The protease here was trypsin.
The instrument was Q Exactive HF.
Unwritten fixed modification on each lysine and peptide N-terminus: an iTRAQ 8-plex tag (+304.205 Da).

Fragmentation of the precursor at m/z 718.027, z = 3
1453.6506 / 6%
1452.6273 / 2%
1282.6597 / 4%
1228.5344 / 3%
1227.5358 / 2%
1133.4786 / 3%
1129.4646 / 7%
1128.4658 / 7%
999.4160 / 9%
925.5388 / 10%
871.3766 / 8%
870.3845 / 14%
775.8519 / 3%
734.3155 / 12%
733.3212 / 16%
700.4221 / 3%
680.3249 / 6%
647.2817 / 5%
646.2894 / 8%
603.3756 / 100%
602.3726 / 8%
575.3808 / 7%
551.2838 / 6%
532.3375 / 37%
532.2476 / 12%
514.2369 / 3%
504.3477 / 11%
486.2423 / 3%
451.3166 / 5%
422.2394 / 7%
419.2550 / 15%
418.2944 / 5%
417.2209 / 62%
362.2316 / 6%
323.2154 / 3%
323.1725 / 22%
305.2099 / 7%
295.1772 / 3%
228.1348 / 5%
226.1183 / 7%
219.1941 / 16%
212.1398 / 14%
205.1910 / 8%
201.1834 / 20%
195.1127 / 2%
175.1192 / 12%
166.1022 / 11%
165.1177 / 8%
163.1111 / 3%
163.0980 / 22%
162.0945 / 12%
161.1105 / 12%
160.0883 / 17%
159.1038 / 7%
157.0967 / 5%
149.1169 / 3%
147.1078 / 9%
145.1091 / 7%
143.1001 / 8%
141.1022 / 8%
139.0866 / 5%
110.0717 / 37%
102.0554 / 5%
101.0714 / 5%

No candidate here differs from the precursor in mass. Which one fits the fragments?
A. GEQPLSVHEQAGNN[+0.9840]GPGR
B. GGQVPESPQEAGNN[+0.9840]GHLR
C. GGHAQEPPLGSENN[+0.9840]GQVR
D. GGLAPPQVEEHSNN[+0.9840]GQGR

Answer: D
Matched ions (b and y): 2 for A, 3 for B, 3 for C and 16 for D.

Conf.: 0.99
Peak annotations:
603.3756,b4
417.2209,y4
532.3375,b3
110.0717,immonium H
323.1725,PPQ internal
733.3212,y7
419.2550,b2
870.3845,y8
175.1192,y1
532.2476,y5
504.3477,a3
925.5388,b7
999.4160,y9
646.2894,y6
575.3808,a4
422.2394,PPQV internal
1129.4646,y10 M+1
305.2099,whole tag
226.1183,PQ internal
1128.4658,y10
551.2838,PPQVE internal
680.3249,PPQVEE internal
362.2316,b1
228.1348,QV internal
102.0554,immonium E
101.0714,immonium Q
1228.5344,y11 M+1
700.4221,b5
195.1127,PP internal
1227.5358,y11
1452.6273,y13